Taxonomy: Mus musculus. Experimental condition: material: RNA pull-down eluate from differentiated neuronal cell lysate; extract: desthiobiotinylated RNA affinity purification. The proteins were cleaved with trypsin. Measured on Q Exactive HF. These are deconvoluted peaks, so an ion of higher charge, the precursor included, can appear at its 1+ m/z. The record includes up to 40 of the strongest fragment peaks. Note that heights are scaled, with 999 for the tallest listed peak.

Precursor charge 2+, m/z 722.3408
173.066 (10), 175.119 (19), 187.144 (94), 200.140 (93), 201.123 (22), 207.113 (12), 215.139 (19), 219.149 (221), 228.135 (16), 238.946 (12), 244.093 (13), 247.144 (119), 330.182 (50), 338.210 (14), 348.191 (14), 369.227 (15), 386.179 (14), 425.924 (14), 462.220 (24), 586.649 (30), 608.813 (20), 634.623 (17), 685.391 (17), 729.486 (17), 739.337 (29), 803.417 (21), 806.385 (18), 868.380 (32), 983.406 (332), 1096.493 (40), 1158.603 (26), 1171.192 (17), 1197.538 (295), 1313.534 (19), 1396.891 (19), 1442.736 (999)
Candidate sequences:
1. FVTLDESEQGYR (0.99)
Mods: none
Mass error: -0.5 ppm
Explained intensity: 47%
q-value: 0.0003
Precursor neutral mass: 1442.667 Da
Termini: one end was not made by the enzyme
Order not shown by the fragments: F1-V2, S7-Y11
Fragment matches: 983.406 is y8+, 1197.538 is y10+, 219.149 is a2+, 247.144 is b2+, 187.144 is int. TL-CO, 330.182 is b3-H2O+, 1096.493 is y9+, 868.380 is y7+, 739.337 is y6+, 201.123 is int. VT, 215.139 is int. TL, 175.119 is y1+, 348.191 is b3+